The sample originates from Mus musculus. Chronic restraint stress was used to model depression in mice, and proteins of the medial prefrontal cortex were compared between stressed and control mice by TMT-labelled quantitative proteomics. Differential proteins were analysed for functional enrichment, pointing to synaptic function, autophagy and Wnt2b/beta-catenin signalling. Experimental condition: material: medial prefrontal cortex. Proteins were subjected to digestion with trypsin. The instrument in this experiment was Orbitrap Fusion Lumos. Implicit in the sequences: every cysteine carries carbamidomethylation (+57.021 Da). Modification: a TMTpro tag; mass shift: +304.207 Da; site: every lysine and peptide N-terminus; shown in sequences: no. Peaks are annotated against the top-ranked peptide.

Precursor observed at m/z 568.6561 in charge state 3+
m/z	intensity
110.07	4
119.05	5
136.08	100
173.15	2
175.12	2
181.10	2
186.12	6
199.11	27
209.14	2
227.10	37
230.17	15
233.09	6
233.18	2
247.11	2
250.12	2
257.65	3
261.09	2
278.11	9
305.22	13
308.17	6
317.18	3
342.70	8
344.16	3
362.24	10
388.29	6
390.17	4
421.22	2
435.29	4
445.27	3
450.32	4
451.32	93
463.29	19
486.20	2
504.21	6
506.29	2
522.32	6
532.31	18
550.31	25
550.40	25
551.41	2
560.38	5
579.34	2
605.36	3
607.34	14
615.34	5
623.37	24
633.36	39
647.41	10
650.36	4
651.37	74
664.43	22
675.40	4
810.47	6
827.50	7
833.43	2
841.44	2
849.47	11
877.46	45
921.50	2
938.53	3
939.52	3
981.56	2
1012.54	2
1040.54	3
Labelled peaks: immonium Y (136.08), TP-H2O internal (181.10), TP internal (199.11), PE internal (227.10), YN-CO internal (250.12), YN internal (278.11), whole tag (305.22), b1+ (362.24), PEY internal (390.17), a2+ (435.29), b2-H2O+ (445.27), y1+ (451.32), b2+ (463.29), PEYN internal (504.21), a3+ (522.32), b3-H2O+ (532.31), b3+ (550.31), y2+ (550.40), a4+ (623.37), b4-H2O+ (633.36), y3-NH3+ (647.41), b4+ (651.37), y3+ (664.43), y4-NH3+ (810.47), y4+ (827.50), a6+ (849.47), b6+ (877.46), y5-H2O+ (938.53), y5-NH3+ (939.52)
Candidates:
1. GTSTPEYNVK (99%)
PTMs: only the fixed ones; Theoretical neutral mass: 1702.9387 Da; Precursor mass error: +4.6 ppm; Source protein: Calpain-5 (Capn5, O08688); Position in protein: 556-565; Neutral mass: 1702.946 Da; Order not shown by the fragments: P5-E6